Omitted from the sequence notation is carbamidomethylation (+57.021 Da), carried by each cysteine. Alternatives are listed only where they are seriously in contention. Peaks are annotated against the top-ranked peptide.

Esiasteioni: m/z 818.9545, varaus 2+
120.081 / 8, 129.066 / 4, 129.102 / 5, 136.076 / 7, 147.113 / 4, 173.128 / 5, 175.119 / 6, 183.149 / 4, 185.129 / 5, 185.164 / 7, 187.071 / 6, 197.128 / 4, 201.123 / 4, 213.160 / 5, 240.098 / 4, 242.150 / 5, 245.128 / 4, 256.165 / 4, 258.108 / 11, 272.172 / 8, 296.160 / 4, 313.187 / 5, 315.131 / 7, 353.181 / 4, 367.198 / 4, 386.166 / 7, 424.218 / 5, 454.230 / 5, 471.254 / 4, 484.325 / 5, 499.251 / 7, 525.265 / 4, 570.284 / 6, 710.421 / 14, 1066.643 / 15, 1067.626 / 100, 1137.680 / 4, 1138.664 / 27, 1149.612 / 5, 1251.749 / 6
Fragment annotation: {"y_9": 1067.626, "y_10": 1138.664, "y_6": 710.421, "b_3": 258.108, "immonium F": 120.081, "y_2": 272.172, "b_4": 386.166, "GEQ internal": 315.131, "b_5": 499.251, "LV-CO internal": 185.164, "GE internal": 187.071, "b_6": 570.284, "y_1": 175.119, "y_11": 1251.749, "QL internal": 242.150, "y_4": 484.325, "LA internal": 185.129, "QLA internal": 313.187, "LV internal": 213.160, "a_5": 471.254, "b_3-H2O": 240.098, "b_2": 129.066, "VP internal": 197.128, "PF internal": 245.128}
Possible peptides:
* AGEQLAPFLPQ[Deamidated]LVPR (confidence 99%)
Chemical formula: C76H121N19O21; Theoretical neutral mass: 1635.8984 Da; Precursor error: -2.4 ppm; Share of listed intensity explained: 76%; Bonds covered: 9 of 14; Protein: Proteasome adapter and scaffold protein ECM29 (ECPAS, Q5VYK3); Residues: 1112-1126; Observed mass: 1635.894 Da; Residues the ladder does not order: A1-G2, P7-L9, P10-Q11, L12-V13

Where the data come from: The specimen is from Homo sapiens. Experimental condition: run type: fraction series; strain: HEK293; material: cells; dose: 250 µg peptide; fraction: 05. The enzyme used for digestion was trypsin. The technique used to fragment the peptides was HCD.